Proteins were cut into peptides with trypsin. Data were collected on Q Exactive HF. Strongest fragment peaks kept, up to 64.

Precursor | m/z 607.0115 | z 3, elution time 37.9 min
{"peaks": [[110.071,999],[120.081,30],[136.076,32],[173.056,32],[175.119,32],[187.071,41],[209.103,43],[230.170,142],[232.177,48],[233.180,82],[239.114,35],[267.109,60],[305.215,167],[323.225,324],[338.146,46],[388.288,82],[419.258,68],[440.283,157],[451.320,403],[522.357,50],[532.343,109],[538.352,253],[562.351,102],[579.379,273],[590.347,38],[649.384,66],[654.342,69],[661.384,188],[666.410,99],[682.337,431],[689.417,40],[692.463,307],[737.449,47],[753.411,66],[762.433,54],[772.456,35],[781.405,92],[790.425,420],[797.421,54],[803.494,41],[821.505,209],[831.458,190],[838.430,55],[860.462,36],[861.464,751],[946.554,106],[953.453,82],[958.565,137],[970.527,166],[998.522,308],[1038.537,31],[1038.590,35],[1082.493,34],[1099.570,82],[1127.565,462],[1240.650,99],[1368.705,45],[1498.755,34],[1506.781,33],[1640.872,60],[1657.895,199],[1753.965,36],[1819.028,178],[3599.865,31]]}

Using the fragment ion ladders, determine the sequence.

The precursor ion (m/z 607.0115, charge 3+) has a neutral mass of 1818.013 Da.

y ladder, starting at 19.018 for water plus a proton, read from the C-terminus:
y1 451.320: +432.302 = K(+304.21)
y2 579.379: +128.059 = Q
y3 692.463: +113.084 = L/I
y4 821.505: +129.042 = E
y5 958.565: +137.060 = H
Spacing between the final y ion and MH+: 860.45 = a gap, not read here

Reading from the N-terminal end, the b series starts at a proton (1.007):
b1 419.258: +418.251 = N with the terminal +304.21
b2 532.343: +113.085 = L/I
b3 661.384: +129.041 = E
b4 790.425: +129.041 = E
b5 861.464: +71.039 = A
b6 998.522: +137.058 = H
b7 1127.565: +129.043 = E
b8 1240.650: +113.085 = L/I
b9 1368.705: +128.055 = Q
Gap from the last b ion to MH+ - H2O: 432.30 = K(+304.21)

matched_peptide = [+304.2071]-NIEEAHEIQK[+304.2071]; calculated_mass = 1818.013 Da. Note that the steps do not separate L from I.

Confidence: confident, 99%
Explained peaks: 110.071 imm H | 861.464 b5 | 1127.565 b7 | 790.425 b4 | 451.320 y1 | 998.522 b6 | 692.463 y3 | 579.379 y2 | 821.505 y4 | 661.384 b3 | 1819.028 precursor | 305.215 tag ion | 970.527 a6 | 958.565 y5 | 532.343 b2 | 562.351 y2-17 | 1240.650 b8 | 1099.570 a7 | 419.258 b1 | 267.109 internal HE | 762.433 a4 | 338.146 internal EAH | 1368.705 b9 | 209.103 internal AH | 803.494 y4-18 | 239.114 internal HE-28